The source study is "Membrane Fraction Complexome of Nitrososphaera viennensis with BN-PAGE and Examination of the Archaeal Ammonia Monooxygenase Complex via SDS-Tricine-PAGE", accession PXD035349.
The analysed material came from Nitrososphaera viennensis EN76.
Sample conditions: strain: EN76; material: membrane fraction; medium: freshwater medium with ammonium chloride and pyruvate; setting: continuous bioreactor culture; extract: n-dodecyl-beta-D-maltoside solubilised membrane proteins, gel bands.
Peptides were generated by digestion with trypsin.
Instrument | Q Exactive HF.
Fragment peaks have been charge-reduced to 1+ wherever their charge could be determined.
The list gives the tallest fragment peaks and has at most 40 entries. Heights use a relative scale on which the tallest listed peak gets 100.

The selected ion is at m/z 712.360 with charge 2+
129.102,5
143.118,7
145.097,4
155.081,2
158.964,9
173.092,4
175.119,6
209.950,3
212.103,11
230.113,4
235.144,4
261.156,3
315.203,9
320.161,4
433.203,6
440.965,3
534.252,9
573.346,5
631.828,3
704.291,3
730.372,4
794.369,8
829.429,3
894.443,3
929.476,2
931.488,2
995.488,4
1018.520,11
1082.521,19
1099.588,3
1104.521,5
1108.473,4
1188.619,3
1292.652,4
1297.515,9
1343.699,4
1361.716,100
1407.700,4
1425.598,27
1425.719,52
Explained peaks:
| m/z | ion |
|---|---|
| 261.156 | y2+ |
| 433.203 | y4+ |
| 534.252 | y5+ |
| 794.369 | y7+ |
| 173.092 | b2+ |
| 230.113 | b3+ |
| 129.102 | y1-H2O+ |
| 730.372 | y7-CH4SO+ |
| 155.081 | b2-H2O+ |
| 212.103 | b3-H2O+ |
| 145.097 | a2+ |
Assignment: ATGISTVM(+15.99)ITGDNK (good, 90%)
PTMs: oxidation on M8
Elemental formula: C58H102N16O23S
Monoisotopic mass: 1422.7024 Da
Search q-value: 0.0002
Protein: Potassium-transporting ATPase ATP-binding subunit (kdpB, A0A060HPD2)
Protein positions: 500-513
Taxon: Nitrososphaera viennensis
Observed mass: 1422.705 Da
Order not shown by the fragments: A1-T2, I4-V7, M8-I9, G11-D12, N13-K14